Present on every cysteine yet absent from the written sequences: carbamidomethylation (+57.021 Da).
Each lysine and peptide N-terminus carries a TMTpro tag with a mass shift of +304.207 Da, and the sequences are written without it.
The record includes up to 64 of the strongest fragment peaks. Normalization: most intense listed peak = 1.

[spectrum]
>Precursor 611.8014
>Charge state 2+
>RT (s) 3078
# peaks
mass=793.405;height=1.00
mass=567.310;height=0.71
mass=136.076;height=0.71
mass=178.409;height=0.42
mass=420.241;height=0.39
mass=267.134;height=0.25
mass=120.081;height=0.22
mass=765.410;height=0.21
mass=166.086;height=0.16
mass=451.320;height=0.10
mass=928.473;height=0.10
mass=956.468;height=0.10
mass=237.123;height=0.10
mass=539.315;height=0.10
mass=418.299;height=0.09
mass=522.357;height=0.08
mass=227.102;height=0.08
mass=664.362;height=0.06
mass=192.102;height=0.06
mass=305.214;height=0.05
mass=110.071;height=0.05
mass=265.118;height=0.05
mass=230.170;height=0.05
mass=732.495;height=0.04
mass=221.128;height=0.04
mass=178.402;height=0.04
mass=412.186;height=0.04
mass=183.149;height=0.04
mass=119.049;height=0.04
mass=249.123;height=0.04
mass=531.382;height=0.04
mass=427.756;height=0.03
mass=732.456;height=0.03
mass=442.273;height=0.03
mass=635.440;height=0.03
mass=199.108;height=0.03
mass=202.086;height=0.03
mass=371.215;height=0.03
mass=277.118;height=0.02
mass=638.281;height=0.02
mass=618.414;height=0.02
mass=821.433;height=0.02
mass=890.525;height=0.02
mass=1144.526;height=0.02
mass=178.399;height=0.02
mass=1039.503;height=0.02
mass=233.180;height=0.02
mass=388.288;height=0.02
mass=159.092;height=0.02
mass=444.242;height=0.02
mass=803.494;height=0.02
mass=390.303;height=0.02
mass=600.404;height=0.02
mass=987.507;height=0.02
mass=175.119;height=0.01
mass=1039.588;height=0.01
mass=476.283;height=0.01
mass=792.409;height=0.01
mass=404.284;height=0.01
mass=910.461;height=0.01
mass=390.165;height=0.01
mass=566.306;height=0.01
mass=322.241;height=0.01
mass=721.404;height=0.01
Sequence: DFPEYTF
P(correct): 99%
PTMs: only the fixed ones | Molecular formula: C53[13C]7H80N8[15N]2O17 | Cleavages seen: 6 of 6 | From protein: Protein disulfide-isomerase A4 (PDIA4, P13667) | Organism: Homo sapiens | Observed mass: 1221.588 Da | Stretches of unproven order: none
Assignments: 793.41: b4+; 567.31: b2+; 136.08: immonium Y; 420.24: b1+; 267.13: y2+; 120.08: immonium F; 765.41: a4+; 166.09: y1+; 928.47: a5+; 956.47: b5+; 237.12: internal YT-CO; 539.32: a2+; 227.10: internal PE; 664.36: b3+; 305.21: tag ion; 265.12: internal YT; 412.19: y3-H2O+; 249.12: y2-H2O+; 199.11: internal PE-CO; 638.28: y5-H2O+; 1039.50: b6-H2O+; 390.17: internal PEY

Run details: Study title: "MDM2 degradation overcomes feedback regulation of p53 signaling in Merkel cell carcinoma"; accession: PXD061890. The sample was taken from Homo sapiens. Digest: trypsin. Data were collected with HCD fragmentation on Orbitrap Fusion Lumos.